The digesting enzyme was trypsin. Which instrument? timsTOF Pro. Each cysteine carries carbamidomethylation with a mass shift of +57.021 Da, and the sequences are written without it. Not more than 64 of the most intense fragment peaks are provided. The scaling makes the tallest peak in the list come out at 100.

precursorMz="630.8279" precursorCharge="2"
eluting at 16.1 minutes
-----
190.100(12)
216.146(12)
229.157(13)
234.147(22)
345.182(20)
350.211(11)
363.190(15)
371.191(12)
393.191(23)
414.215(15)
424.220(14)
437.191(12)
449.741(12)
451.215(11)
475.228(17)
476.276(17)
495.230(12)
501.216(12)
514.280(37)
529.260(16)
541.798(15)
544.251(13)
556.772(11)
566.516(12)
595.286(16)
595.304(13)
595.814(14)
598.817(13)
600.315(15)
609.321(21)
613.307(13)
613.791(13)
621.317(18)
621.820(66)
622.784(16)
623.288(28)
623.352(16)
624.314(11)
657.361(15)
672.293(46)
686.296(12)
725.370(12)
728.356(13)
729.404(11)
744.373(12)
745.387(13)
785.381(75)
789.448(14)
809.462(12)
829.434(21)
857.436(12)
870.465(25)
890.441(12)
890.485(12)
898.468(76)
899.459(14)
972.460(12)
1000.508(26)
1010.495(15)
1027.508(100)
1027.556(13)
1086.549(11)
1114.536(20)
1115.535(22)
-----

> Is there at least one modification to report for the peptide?
No, none.

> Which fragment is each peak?
y2 +SK: 234.147
y3 +E: 363.190
y4 +L: 476.276
y7(2+) +EEL: 424.220
b3 +QRE: 414.215
b5 +EE: 672.293
b6 +L: 785.381
b6(2+): 393.191
b7 +L: 898.468
b7(2+): 449.741
b8 +E: 1027.508
b9 +S: 1114.536
y3-H2O: 345.182
y7-H2O: 829.434
b8-NH3: 1010.495
a9: 1086.549
p-H2O(2+): 621.820
b9+i: 1115.535

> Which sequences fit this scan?
- QREEELLESK [very likely]